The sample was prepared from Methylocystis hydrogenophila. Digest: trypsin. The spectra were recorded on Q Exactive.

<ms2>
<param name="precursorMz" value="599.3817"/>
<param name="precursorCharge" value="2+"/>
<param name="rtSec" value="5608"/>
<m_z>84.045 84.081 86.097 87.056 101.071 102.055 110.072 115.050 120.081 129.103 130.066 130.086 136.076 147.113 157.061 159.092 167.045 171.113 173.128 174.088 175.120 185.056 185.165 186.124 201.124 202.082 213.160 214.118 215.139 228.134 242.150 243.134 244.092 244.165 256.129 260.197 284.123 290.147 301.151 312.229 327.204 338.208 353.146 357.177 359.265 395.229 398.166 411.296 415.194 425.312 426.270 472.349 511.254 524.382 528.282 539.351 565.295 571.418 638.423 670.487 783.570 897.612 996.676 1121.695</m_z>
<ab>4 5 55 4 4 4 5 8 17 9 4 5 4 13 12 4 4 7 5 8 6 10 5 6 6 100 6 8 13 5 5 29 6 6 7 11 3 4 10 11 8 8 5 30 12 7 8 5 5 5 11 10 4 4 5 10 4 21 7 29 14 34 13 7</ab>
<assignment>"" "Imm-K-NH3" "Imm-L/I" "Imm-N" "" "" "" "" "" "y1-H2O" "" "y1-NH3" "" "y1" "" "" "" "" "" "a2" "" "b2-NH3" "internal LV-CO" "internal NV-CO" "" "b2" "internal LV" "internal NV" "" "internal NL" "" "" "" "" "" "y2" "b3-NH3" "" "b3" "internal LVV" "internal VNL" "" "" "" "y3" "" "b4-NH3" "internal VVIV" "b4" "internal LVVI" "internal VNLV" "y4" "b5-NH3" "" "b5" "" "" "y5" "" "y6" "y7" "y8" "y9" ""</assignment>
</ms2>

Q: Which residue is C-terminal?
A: Residue: lysine (K).

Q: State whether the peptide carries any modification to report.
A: Modifications to report: none.

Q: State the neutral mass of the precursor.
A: Applying (m/z − 1.00728) × 2 yields 1196.749 Da.

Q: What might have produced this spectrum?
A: SNVNLVVIVLK, probability 99%

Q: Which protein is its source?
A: Invasion associated locus B family protein (EHO51_02910, A0A3G8M416, Methylocystis rosea), residues 74 to 84.